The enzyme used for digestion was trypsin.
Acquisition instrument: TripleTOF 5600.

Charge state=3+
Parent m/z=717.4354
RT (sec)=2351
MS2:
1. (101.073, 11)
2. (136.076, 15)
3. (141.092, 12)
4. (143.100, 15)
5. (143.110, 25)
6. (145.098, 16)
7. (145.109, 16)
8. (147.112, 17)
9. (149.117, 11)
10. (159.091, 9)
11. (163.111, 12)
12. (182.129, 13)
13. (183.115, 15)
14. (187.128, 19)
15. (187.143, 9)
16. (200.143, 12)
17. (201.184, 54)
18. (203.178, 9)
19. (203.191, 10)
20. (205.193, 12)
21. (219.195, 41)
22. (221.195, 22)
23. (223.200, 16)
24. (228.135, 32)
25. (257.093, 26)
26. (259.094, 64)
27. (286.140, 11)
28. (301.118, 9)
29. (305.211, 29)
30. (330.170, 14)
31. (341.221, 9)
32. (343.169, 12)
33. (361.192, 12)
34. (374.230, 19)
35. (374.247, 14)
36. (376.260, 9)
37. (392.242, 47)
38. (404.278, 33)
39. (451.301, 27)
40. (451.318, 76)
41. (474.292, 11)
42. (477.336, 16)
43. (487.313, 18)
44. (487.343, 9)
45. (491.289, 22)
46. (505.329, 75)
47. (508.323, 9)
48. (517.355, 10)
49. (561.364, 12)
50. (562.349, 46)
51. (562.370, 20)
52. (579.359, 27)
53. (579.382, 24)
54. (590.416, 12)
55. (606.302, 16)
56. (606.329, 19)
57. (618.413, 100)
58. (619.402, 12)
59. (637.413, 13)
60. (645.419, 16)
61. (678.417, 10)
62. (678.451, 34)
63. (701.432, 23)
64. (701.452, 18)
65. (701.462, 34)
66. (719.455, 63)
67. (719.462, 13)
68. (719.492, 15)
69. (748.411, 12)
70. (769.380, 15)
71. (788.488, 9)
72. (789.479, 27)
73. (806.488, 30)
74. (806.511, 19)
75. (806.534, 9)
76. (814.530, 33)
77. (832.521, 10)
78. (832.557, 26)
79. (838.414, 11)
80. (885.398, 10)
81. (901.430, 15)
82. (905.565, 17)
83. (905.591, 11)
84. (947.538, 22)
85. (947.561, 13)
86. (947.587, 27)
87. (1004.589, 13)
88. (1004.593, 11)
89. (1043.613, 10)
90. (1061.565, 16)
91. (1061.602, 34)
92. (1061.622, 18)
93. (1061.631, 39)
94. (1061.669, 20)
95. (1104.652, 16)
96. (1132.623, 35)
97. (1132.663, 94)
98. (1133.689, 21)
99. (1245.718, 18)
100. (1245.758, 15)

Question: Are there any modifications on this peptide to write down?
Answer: The answer is yes: an iTRAQ 8-plex tag on the N-terminus and an iTRAQ 8-plex tag on K15.

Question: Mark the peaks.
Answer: y1 +K[iTRAQ8plex] = 451.318, y2 +Q = 579.382, y3 +V = 678.451, y4 +Q = 806.511, y5 +V = 905.565, b1 +[iTRAQ8plex]-S = 392.242, b2 +I = 505.329, b3 +I = 618.413, b4 +T = 719.462, b5 +L = 832.557, b6 +D = 947.561, b7 +G = 1004.593, b8 +G = 1061.622, b9 +A = 1132.663, b10 +L = 1245.718, y2-H2O = 561.364, y2-NH3 = 562.349, y4-NH3 = 789.479, b2-H2O = 487.313, b4-H2O = 701.452, b5-H2O = 814.530, b8-H2O = 1043.613, a2 = 477.336, a3 = 590.416, a9 = 1104.652, LDG internal = 286.140, LVQ internal = 341.221, immonium Q = 101.073, whole tag = 305.211

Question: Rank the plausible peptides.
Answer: [iTRAQ8plex]-SIITLDGGALVQVQK[iTRAQ8plex], probability 0.99

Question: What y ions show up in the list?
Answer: y1, y2, y3, y4 and y5.

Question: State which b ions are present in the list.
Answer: b1, b2, b3, b4, b5, b6, b7, b8, b9 and b10.

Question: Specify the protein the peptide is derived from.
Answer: Cytosolic fatty-acid binding proteins domain-containing protein (FABP4, A0ABI7W7X0), residues 83 to 97.